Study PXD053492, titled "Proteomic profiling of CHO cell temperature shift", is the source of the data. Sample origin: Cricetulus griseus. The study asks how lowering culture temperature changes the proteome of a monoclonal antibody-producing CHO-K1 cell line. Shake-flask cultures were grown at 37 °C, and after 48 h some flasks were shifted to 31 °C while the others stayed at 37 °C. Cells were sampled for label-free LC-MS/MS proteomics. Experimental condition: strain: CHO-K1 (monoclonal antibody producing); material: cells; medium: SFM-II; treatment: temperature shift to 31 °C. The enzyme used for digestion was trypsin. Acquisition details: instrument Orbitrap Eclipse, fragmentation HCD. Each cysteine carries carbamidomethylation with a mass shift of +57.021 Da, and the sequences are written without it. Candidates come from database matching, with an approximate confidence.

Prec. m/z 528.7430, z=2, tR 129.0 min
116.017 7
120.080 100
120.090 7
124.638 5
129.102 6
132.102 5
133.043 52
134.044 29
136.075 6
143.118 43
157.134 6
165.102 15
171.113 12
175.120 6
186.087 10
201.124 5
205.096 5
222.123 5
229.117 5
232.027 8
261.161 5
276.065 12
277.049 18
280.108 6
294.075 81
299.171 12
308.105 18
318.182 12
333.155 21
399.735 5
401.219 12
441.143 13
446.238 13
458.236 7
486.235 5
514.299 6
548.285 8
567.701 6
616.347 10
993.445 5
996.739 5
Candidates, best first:
- GLFGQLFCD, near certain
Chemical formula: C48H69N11O14S; Theoretical neutral mass: 1055.4746 Da; Precursor error: -3.0 ppm; Explained intensity: 74%; Backbone bonds with an ion: 5 of 8; Protein match: Ubiquitin-like modifier-activating enzyme 1 (Uba1, G3IBG3); Protein positions: 193-201; Species: Cricetulus griseus; Precursor neutral mass: 1055.471 Da; Order not fixed by the main ion series: G1-L2, G4-L6
Fragment ions: y1 (134.044), y2 (294.075), y3 (441.143), b2 (171.113), b3 (318.182), b6 (616.347), y2-H2O (276.065), b5-NH3 (486.235), a2 (143.118), GQ internal (186.087), FG internal (205.096), LF internal (261.161), FC-CO internal (280.108), GQL internal (299.171), FC internal (308.105), FGQ internal (333.155), LFGQ internal (446.238), imm. F (120.080), imm. C(cam) (133.043)